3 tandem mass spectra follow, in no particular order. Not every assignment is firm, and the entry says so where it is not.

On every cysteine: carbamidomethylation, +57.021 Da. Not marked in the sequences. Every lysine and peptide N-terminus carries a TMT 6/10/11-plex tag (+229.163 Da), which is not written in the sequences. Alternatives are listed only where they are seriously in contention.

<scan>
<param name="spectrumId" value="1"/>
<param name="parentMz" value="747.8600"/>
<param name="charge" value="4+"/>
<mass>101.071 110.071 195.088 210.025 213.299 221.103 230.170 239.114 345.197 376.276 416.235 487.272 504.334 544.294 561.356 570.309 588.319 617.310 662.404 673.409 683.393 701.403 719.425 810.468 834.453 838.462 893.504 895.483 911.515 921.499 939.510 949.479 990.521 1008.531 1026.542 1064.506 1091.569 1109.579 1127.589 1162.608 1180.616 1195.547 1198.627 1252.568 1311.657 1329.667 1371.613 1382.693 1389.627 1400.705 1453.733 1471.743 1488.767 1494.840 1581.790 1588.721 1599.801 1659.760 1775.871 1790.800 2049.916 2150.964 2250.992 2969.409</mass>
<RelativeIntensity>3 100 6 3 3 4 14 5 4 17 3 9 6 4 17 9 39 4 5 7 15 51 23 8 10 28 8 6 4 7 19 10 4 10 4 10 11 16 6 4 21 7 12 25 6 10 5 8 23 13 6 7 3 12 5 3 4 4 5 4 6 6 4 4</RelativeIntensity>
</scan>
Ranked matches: unassigned

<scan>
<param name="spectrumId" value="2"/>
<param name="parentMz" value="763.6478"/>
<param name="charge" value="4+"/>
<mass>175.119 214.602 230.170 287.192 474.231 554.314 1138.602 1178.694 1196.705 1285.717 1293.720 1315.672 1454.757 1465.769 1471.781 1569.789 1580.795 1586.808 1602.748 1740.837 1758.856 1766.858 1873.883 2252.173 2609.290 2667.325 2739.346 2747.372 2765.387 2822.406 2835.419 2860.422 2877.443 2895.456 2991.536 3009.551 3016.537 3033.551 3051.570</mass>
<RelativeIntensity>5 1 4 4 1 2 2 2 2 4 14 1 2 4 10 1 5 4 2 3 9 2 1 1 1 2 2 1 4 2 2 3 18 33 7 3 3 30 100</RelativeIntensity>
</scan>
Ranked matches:
  GGGALQGPRGRGPDDFESQLSPPGSARR	0.40
  another sequence or form	0.60
Peaks accounted for: 175.119 [y1 +R] | 1758.856 [y16] | 2765.387 [y27] | 287.192 [b1 +G] | 1293.720 [b12] | 2877.443 [b27] | 1138.602 [y11-NH3] | 1740.837 [y16-H2O] | 2747.372 [y27-H2O] | 2860.422 [b27-NH3] | 3051.570 [prec] | 230.170 [intact tag]

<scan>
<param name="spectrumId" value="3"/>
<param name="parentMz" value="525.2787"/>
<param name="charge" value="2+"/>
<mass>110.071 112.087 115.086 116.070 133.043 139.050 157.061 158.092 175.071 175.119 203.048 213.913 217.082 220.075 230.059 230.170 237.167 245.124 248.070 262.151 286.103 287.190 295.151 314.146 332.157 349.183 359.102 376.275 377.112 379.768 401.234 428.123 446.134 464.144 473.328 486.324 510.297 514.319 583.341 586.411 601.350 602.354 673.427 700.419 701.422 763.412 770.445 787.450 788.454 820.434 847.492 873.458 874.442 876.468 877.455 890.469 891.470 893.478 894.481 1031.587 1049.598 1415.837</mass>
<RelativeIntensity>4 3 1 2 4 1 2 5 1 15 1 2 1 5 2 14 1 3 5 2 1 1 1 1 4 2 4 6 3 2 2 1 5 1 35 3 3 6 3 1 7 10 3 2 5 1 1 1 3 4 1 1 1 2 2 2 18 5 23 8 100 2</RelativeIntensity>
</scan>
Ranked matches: unknown

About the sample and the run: The sample was sourced from Homo sapiens. Proteins were proteolysed with trypsin. Instrument: Q Exactive HF-X. These are deconvoluted peaks, so an ion of higher charge, the precursor included, can appear at its 1+ m/z.